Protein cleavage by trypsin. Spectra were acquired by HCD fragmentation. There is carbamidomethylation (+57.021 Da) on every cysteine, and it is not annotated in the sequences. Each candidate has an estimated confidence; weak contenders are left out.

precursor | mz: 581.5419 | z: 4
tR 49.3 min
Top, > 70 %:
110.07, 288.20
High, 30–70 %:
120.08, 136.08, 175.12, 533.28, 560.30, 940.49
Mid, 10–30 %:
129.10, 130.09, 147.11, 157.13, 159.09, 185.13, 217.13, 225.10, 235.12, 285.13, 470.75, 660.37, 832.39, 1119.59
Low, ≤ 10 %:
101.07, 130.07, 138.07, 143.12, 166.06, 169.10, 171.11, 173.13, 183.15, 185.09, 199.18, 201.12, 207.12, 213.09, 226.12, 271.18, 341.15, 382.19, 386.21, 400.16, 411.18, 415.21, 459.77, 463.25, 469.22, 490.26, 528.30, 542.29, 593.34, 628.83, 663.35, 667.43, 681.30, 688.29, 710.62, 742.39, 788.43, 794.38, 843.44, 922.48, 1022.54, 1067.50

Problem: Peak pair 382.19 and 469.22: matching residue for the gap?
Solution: The difference is 87.03, which corresponds to serine (S), residue mass 87.03.

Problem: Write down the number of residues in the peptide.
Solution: The peptide is 20 residues long.

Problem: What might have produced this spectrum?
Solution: PFHSPDLSWHPPHQGLSDIR - 99%

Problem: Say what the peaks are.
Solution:
* 175.12 = y1
* 288.20 = y2
* 490.26 = y4
* 660.37 = y6
* 788.43 = y7
* 463.25 = y8²⁺
* 1022.54 = y9
* 1119.59 = y10
* 560.30 = y10²⁺
* 628.83 = y11²⁺
* 382.19 = b3
* 469.22 = b4
* 681.30 = b6
* 341.15 = b6²⁺
* 794.38 = b7
* 1067.50 = b9
* 832.39 = b14²⁺
* 271.18 = y2-NH3
* 217.13 = a2
* 143.12 = int GL-CO
* 171.11 = int GL
* 173.13 = int LS-CO
* 185.09 = int SP
* 201.12 = int LS
* 207.12 = int HP-CO
* 213.09 = int PD
* 225.10 = int HS
* 235.12 = int HP
* 285.13 = int FH
* 411.18 = int SWH
* 533.28 = int PHQGL
* 101.07 = Q immonium
* 110.07 = H immonium
* 120.08 = F immonium
* 159.09 = W immonium